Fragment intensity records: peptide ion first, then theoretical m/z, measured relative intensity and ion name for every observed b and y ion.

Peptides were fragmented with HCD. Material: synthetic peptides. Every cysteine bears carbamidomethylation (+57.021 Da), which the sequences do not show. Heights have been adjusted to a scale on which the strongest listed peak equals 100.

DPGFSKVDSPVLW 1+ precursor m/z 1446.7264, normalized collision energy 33
205.097 [3] [y1];
213.087 [10] [b2];
270.108 [28] [b3];
318.181 [9] [y2];
417.177 [29] [b4];
417.250 [2] [y3];
504.209 [37] [b5];
514.302 [12] [y4];
601.334 [4] [y5];
632.304 [33] [b6];
731.372 [100] [b7];
846.399 [31] [b8];
933.431 [45] [b9];
943.525 [9] [y8];
1030.557 [15] [y9];
1129.552 [13] [b11];
1234.647 [5] [y11];
1242.636 [20] [b12];
1331.699 [35] [y12]

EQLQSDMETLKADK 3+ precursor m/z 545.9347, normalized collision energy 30
147.113 [19] [y1];
258.108 [29] [b2];
262.140 [10] [y2];
333.177 [21] [y3];
338.205 [2] [y6^2+];
402.727 [2] [y7^2+];
461.272 [21] [y4];
468.247 [32] [y8^2+];
525.760 [27] [y9^2+];
569.276 [100] [y10^2+];
574.356 [15] [y5];
633.306 [36] [y11^2+];
675.404 [38] [y6];
689.848 [37] [y12^2+];
701.310 [2] [b6];
804.446 [28] [y7];
935.487 [20] [y8];
1050.514 [10] [y9];
1137.546 [36] [y10]

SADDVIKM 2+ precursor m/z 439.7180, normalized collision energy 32
150.058 [19] [y1];
159.076 [80] [b2];
274.103 [12] [b3];
278.153 [100] [y2];
389.130 [19] [b4];
391.237 [27] [y3];
488.199 [8] [b5];
490.306 [10] [y4];
605.333 [17] [y5];
720.360 [42] [y6];
791.397 [9] [y7]

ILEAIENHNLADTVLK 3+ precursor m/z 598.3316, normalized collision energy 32
147.113 [73] [y1];
227.175 [67] [b2];
260.197 [50] [y2];
460.313 [26] [y4];
562.807 [25] [y10^2+];
627.328 [33] [y11^2+];
646.377 [26] [y6];
683.870 [26] [y12^2+];
719.388 [59] [y13^2+];
767.399 [19] [b14^2+];
783.910 [100] [y14^2+];
840.452 [47] [y15^2+];
873.504 [20] [y8];
1010.563 [16] [y9]

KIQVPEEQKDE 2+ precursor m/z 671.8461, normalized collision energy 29
148.060 [5] [y1];
242.186 [10] [b2];
263.087 [8] [y2];
370.245 [16] [b3];
391.182 [22] [y3];
437.693 [4] [y7^2+];
469.313 [58] [b4];
519.241 [12] [y4];
598.320 [43] [b10^2+];
648.284 [8] [y5];
695.409 [6] [b6];
777.326 [2] [y6];
824.451 [12] [b7];
874.379 [100] [y7];
952.510 [22] [b8];
973.447 [18] [y8];
1080.605 [4] [b9];
1101.506 [11] [y9];
1214.590 [11] [y10]

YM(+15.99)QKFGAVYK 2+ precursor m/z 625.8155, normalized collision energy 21
147.113 [46] [y1];
310.176 [81] [y2];
311.106 [67] [b2];
409.245 [16] [y3];
439.165 [22] [b3];
470.766 [11] [y8^2+];
471.231 [5] [b8^2+];
537.303 [24] [y5];
544.284 [55] [y9^2+];
552.763 [16] [b9^2+];
567.260 [17] [b4];
684.372 [62] [y6];
714.328 [19] [b5];
771.349 [4] [b6];
812.466 [35] [y7];
842.387 [18] [b7];
940.525 [100] [y8];
941.455 [66] [b8];
1104.518 [38] [b9]